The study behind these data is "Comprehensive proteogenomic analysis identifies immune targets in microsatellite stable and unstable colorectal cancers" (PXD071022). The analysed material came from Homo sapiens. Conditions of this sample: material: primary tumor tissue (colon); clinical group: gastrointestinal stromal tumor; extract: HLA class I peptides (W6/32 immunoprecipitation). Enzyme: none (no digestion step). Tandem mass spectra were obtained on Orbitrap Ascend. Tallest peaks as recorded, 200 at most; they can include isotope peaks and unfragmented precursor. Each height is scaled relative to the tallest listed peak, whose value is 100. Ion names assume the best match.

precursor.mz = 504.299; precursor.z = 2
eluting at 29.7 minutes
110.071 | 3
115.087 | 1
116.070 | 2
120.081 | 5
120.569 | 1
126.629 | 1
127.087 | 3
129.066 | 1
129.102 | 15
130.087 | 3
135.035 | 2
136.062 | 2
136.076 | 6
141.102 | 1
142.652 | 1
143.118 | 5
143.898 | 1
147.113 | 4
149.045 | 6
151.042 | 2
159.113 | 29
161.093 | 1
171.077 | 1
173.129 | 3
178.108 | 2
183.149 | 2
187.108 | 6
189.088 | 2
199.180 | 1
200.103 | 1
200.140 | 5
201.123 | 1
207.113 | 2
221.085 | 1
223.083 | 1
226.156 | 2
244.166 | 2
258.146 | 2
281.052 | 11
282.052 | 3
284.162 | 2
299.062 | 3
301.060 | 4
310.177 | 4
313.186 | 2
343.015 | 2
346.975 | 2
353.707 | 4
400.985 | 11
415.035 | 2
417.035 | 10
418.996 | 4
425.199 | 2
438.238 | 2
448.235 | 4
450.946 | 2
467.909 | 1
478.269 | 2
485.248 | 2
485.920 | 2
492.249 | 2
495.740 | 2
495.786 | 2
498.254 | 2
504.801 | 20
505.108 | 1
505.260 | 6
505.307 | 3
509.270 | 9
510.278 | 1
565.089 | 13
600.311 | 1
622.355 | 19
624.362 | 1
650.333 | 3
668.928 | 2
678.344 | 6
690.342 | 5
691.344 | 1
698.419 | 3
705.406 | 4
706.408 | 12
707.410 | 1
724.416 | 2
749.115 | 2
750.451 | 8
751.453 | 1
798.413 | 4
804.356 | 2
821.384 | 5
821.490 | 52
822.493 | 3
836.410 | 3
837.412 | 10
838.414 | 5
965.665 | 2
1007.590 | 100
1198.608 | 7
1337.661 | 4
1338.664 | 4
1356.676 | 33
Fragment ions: 129.102: y1-H2O+; 130.087: y1-NH3+; 136.076: imm(Y); 147.113: y1+; 159.113: a2+; 187.108: b2+; 258.146: b3+; 310.177: y2+; 313.186: internal-IAQ; 438.238: y3+; 492.249: y4-NH3+; 495.786: precursor-NH3++; 509.270: y4+; 510.278: y4+ iso1; 622.355: y5+; 698.419: b7+; 750.451: y6+; 751.453: y6+ iso1; 821.490: y7+; 822.493: y7+ iso1; 1007.590: precursor+
Possible sequences:
1. SVAKIAQYK (high)
Mods: none
Molecular formula: C46H78N12O13
Calculated monoisotopic mass: 1006.5811 Da
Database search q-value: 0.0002